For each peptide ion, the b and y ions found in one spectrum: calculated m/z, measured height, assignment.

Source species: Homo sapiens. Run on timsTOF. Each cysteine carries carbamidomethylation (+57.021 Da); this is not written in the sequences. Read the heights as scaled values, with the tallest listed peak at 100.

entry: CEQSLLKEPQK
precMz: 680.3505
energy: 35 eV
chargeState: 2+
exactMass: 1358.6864
m_z: [372.2242, 418.1391, 501.2668, 505.1711, 629.3617, 731.3392, 742.4457, 855.5298, 859.4342, 942.5618, 988.4768, 1070.6205]
abundance: [40, 60, 62, 22, 42, 62, 100, 75, 78, 38, 21, 44]
label: ["y(3)", "b(3)", "y(4)", "b(4)", "y(5)", "b(6)", "y(6)", "y(7)", "b(7)", "y(8)", "b(8)", "y(9)"]

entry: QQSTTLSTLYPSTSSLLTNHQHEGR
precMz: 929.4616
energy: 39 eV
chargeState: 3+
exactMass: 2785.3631
m_z: [546.2518, 626.3005, 659.3359, 689.8447, 740.3686, 746.3679, 763.3594, 832.4109, 847.4156, 913.9426, 960.4996, 970.4847, 1021.0085, 1064.5245, 1091.5341, 1121.0665, 1171.5905, 1222.1143, 1265.6302, 1663.8147]
abundance: [69, 42, 94, 62, 73, 42, 40, 56, 44, 66, 58, 37, 52, 100, 23, 31, 62, 46, 46, 20]
label: ["b(5)", "y(5)", "b(6)", "y(12) 2+", "y(13) 2+", "b(7)", "y(6)", "y(15) 2+", "b(8)", "y(16) 2+", "b(9)", "y(17) 2+", "y(18) 2+", "y(19) 2+", "y(9)", "y(20) 2+", "y(21) 2+", "y(22) 2+", "y(23) 2+", "y(15)"]

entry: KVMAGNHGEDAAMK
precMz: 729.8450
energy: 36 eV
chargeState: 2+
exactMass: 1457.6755
m_z: [721.3185, 858.3774, 972.4203, 1110.4996, 1312.5773]
abundance: [88, 100, 75, 64, 65]
label: ["y(7)", "y(8)", "y(9)", "b(11)", "b(13)"]

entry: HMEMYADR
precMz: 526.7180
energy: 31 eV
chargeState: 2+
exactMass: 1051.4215
m_z: [269.1067, 361.1830, 398.1493, 524.2463, 529.1898, 655.2868, 692.2531, 763.2902, 784.3294, 915.3699]
abundance: [36, 21, 8, 30, 23, 20, 27, 14, 93, 100]
label: ["b(2)", "y(3)", "b(3)", "y(4)", "b(4)", "y(5)", "b(5)", "b(6)", "y(6)", "y(7)"]

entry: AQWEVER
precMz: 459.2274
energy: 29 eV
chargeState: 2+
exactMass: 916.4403
m_z: [304.1616, 403.2299, 515.2249, 532.2725, 718.3519]
abundance: [84, 64, 100, 50, 75]
label: ["y(2)", "y(3)", "b(4)", "y(4)", "y(5)"]

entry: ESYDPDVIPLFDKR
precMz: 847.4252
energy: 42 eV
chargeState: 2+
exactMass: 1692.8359
m_z: [303.2139, 495.1722, 678.3933, 707.2519, 775.4461, 806.3203, 888.5302, 919.4044, 987.5986, 1102.6255, 1199.6783]
abundance: [72, 72, 47, 99, 100, 21, 41, 65, 64, 73, 45]
label: ["y(2)", "b(4)", "y(5)", "b(6)", "y(6)", "b(7)", "y(7)", "b(8)", "y(8)", "y(9)", "y(10)"]

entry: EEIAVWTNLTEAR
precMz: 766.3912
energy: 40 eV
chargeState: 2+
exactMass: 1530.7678
m_z: [375.1987, 443.2137, 476.2463, 589.3304, 703.3734, 804.4210, 990.5003, 1089.5687, 1160.6058, 1273.6899]
abundance: [63, 57, 53, 43, 88, 100, 46, 53, 40, 70]
label: ["y(3)", "b(4)", "y(4)", "y(5)", "y(6)", "y(7)", "y(8)", "y(9)", "y(10)", "y(11)"]

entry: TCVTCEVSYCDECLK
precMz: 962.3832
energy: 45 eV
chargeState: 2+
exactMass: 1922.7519
m_z: [262.0856, 361.1540, 420.2275, 462.2017, 549.2701, 622.2324, 664.2971, 751.2750, 824.3277, 850.3434, 937.3754, 987.3911, 1074.4231, 1173.4915, 1302.5341, 1563.6124]
abundance: [66, 50, 100, 70, 77, 72, 75, 58, 62, 30, 32, 57, 55, 25, 50, 31]
label: ["b(2)", "b(3)", "y(3)", "b(4)", "y(4)", "b(5)", "y(5)", "b(6)", "y(6)", "b(7)", "b(8)", "y(7)", "y(8)", "y(9)", "y(10)", "y(12)"]

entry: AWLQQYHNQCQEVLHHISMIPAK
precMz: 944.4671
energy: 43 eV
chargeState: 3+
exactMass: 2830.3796
m_z: [218.1499, 315.2027, 371.2078, 499.2664, 517.2842, 646.3593, 759.4433, 790.3882, 793.8439, 831.9263, 896.5023, 899.9201, 952.9771, 1021.5066, 1033.5612, 1093.5211, 1103.0382, 1167.0675, 1202.5574, 1259.0994]
abundance: [79, 17, 76, 57, 72, 50, 39, 37, 58, 57, 100, 79, 57, 70, 95, 29, 68, 77, 48, 77]
label: ["y(2)", "y(3)", "b(3)", "b(4)", "y(9) 2+", "y(6)", "y(7)", "b(6)", "b(12) 2+", "y(14) 2+", "y(8)", "b(14) 2+", "y(16) 2+", "y(17) 2+", "y(9)", "b(17) 2+", "y(18) 2+", "y(19) 2+", "b(19) 2+", "b(20) 2+"]

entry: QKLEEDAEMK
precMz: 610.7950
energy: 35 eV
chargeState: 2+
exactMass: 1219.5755
m_z: [257.1608, 278.1533, 370.2449, 407.1959, 478.2330, 499.2875, 593.2599, 628.3301, 722.3026, 743.3570, 814.3941, 851.3452, 943.4367, 964.4292, 1074.4772, 1092.5242]
abundance: [12, 20, 16, 16, 42, 7, 42, 6, 54, 9, 7, 74, 9, 100, 10, 14]
label: ["b(2)", "y(2)", "b(3)", "y(3)", "y(4)", "b(4)", "y(5)", "b(5)", "y(6)", "b(6)", "b(7)", "y(7)", "b(8)", "y(8)", "b(9)", "y(9)"]

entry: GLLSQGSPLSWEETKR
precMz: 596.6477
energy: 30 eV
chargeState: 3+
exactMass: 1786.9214
m_z: [284.1969, 424.7167, 468.2327, 524.7747, 533.3042, 573.3011, 616.8171, 645.3279, 662.3468, 709.3572, 752.8732, 809.4152, 848.4261, 935.4581, 1048.5422, 1145.5950, 1289.6484]
abundance: [56, 100, 74, 57, 35, 52, 67, 65, 37, 99, 70, 69, 54, 40, 47, 33, 39]
label: ["b(3)", "y(6) 2+", "y(7) 2+", "y(8) 2+", "y(4)", "y(9) 2+", "y(10) 2+", "y(11) 2+", "y(5)", "y(12) 2+", "y(13) 2+", "y(14) 2+", "y(6)", "y(7)", "y(8)", "y(9)", "y(11)"]

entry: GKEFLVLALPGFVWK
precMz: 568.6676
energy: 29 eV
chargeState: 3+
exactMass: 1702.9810
m_z: [333.1921, 367.2052, 432.2605, 462.2347, 575.3188, 636.3504, 674.3872, 733.4032, 787.4713, 846.4872, 858.5084, 917.5244, 971.5924]
abundance: [40, 62, 22, 25, 100, 65, 79, 27, 56, 27, 50, 84, 22]
label: ["y(2)", "y(6) 2+", "y(3)", "b(4)", "b(5)", "y(5)", "b(6)", "y(6)", "b(7)", "y(7)", "b(8)", "y(8)", "b(9)"]

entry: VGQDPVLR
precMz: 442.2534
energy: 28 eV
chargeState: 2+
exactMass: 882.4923
m_z: [288.2030, 387.2714, 400.1827, 484.3242, 497.2354, 596.3038, 599.3511, 709.3879, 727.4097, 784.4312]
abundance: [4, 13, 4, 100, 4, 2, 36, 4, 17, 53]
label: ["y(2)", "y(3)", "b(4)", "y(4)", "b(5)", "b(6)", "y(5)", "b(7)", "y(6)", "y(7)"]

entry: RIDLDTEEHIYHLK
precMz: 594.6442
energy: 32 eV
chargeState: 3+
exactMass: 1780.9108
m_z: [260.1969, 270.1924, 385.2194, 470.2560, 498.3035, 555.2647, 560.3191, 611.8068, 613.3304, 642.8146, 673.4032, 693.3384, 699.3566, 714.3781, 761.8679, 810.4621, 818.4099, 843.4207, 939.5047, 972.4633, 1222.6062]
abundance: [71, 52, 30, 8, 70, 43, 79, 6, 96, 71, 30, 91, 100, 27, 68, 28, 61, 41, 54, 12, 30]
label: ["y(2)", "b(2)", "b(3)", "y(7) 2+", "b(4)", "b(9) 2+", "y(4)", "b(10) 2+", "b(5)", "y(10) 2+", "y(5)", "b(11) 2+", "y(11) 2+", "b(6)", "b(12) 2+", "y(6)", "b(13) 2+", "b(7)", "y(7)", "b(8)", "b(10)"]